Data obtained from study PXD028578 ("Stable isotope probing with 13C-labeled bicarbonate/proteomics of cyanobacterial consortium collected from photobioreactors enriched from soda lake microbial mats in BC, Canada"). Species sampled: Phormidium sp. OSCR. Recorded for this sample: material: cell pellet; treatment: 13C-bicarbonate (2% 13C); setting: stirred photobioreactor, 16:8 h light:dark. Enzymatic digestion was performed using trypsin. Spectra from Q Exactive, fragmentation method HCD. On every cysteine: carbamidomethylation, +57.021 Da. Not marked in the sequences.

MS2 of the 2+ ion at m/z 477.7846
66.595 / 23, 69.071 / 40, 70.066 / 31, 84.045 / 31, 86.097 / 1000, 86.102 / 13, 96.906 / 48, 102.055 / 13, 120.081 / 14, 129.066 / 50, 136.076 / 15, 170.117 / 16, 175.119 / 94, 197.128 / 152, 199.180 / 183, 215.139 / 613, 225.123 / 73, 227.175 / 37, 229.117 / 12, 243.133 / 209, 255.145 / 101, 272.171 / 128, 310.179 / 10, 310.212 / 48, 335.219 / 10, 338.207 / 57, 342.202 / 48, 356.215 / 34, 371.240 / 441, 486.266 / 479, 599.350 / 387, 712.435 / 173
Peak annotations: 175.119: y1, 272.171: y2, 371.240: y3, 486.266: y4, 599.350: y5, 712.435: y6, 243.133: b2, 356.215: b3, 255.145: y2-17, 225.123: b2-18, 338.207: b3-18, 102.055: a1, 215.139: a2, 197.128: int. VP, 199.180: int. II-28, 227.175: int. II, 229.117: int. ID, 342.202: int. IID, 70.066: immonium P, 84.045: immonium E-18, 86.097: immonium L/I
Sequence: EIIIDVPR
Certainty: almost certain, 99%
Other candidates: n/a
Modified residues: none
Molecular formula: C43H75N11O13
Mass error: +0.1 ppm
Explained intensity: 94%
Precursor neutral mass: 953.555 Da
Residues whose order the peaks leave open: E1-I2